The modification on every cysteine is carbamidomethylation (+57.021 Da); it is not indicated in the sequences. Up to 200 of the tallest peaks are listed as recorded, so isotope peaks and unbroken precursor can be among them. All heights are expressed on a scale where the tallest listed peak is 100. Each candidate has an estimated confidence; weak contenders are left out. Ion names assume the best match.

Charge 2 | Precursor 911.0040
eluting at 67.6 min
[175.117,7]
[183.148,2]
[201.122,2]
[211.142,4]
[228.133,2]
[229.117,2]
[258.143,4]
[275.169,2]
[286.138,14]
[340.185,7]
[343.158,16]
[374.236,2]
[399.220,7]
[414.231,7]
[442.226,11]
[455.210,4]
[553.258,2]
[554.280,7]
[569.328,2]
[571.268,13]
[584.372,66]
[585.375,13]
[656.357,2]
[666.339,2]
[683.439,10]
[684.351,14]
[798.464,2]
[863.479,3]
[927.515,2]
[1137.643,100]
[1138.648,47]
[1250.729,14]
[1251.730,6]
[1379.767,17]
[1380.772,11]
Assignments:
ion	m/z
y2 +QK	275.17
y3 +V	374.24
y5 +PL	584.37
y6 +V	683.44
y7 +D	798.46
y8 +E	927.52
y10 +PL	1137.64
y10++	569.33
y11 +L	1250.73
y12 +E	1379.77
b3 +GDL	286.14
b4 +G	343.16
b5 +V	442.23
b6 +E	571.27
b7 +L	684.35
b6-H2O	553.26
b7-H2O	666.34
a3	258.14
a5	414.23
a7	656.36
LP-CO internal	183.15
DL-CO internal	201.12
LP internal	211.14
VQ internal	228.13
DL internal	229.12
ELP internal	340.19
LGVE internal	399.22
PLED internal	455.21
PLEDV internal	554.28
y5 iso1	585.38
y10 iso1	1138.65
y11 iso1	1251.73
y12 iso1	1380.77
Candidate peptides:
* GDLGVELPLEDVPLVQK (prob. 99%)
Mods: none
Formula: C82H137N19O27
Theoretical neutral mass: 1819.9931 Da
Precursor mass error: +0.2 ppm
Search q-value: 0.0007
Residues the ladder does not order: G1-L3, P8-L9, P13-L14, Q16-K17

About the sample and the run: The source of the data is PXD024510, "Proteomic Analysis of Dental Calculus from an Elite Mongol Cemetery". Sample details: organism: Homo sapiens; material: dental calculus (archaeological); extract: SP3 protein extraction, trypsin digest. Digestion enzyme: trypsin. Instrument for these spectra: Q Exactive.